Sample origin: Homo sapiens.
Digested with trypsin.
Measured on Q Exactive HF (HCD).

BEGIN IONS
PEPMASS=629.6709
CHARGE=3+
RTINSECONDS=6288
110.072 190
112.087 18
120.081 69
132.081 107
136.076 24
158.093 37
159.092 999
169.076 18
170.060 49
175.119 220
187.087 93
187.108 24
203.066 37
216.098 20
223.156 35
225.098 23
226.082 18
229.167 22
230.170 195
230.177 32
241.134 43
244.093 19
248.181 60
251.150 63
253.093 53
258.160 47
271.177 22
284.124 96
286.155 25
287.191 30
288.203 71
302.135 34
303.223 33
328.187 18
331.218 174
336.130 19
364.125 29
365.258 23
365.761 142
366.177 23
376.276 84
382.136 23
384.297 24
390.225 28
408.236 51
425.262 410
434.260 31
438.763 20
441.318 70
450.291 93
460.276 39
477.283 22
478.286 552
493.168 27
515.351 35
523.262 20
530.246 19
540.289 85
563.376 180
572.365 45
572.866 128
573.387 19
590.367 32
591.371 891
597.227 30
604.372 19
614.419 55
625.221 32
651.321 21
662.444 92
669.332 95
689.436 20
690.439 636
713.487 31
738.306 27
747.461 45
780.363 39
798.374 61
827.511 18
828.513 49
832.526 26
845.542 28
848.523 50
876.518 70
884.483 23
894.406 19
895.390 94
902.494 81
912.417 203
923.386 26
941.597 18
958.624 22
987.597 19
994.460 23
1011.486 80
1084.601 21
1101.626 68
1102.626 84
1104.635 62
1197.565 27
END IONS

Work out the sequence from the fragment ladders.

With m/z 629.6709 and charge 3+, the precursor has a neutral mass of 1885.991 Da.

y series read C-terminus first; origin at water plus a proton (19.018):
y1 175.119: +156.101 = R
y2 288.203: +113.084 = L/I
y3 425.262: +137.059 = H
y4 540.289: +115.027 = D
y5 669.332: +129.043 = E
y6 798.374: +129.042 = E
y7 912.417: +114.043 = N
y8 1011.486: +99.069 = V
y9 1197.565: +186.079 = W
From the end of the y ladder to the whole peptide (MH+): 689.43 = a gap (residues unknown)

In the b series, reading runs from the N-terminus and begins at a proton (1.007):
b1 331.218: +330.211 = T with the terminal +229.16
b2 478.286: +147.068 = F
b3 591.371: +113.085 = L/I
b4 690.439: +99.068 = V
b5 876.518: +186.079 = W

(+229.16)-TFLVWVNEEDHLR, calculated mass 1885.989 Da, is the peptide that was matched. These steps cannot tell L from I.

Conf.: 0.99
Ions assigned: y1 = 175.119, y2 = 288.203, y3 = 425.262, y4 = 540.289, y5 = 669.332, y6 = 798.374, y7 = 912.417, y8 = 1011.486, y9 = 1197.565, b1 = 331.218, b2 = 478.286, b3 = 591.371, b4 = 690.439, b5 = 876.518, y1-NH3 = 158.093, y2-NH3 = 271.177, y3-NH3 = 408.236, y4-NH3 = 523.262, y5-H2O = 651.321, y6-H2O = 780.363, y7-H2O = 894.406, y7-NH3 = 895.390, y8-NH3 = 994.460, b2-H2O = 460.276, a1 = 303.223, a2 = 450.291, a3 = 563.376, a4 = 662.444, a5 = 848.523, internal-NE-CO = 216.098, internal-HL-CO = 223.156, internal-DH-CO = 225.098, internal-NE-H2O = 226.082, internal-NE = 244.093, internal-HL = 251.150, internal-DH = 253.093, internal-VW-CO = 258.160, internal-VW = 286.155, internal-EDH-H2O = 364.125, internal-DHL = 366.177, internal-EDH = 382.136, immonium H = 110.072, immonium R-NH3 = 112.087, immonium F = 120.081, immonium W = 159.092, cleaved tag = 230.170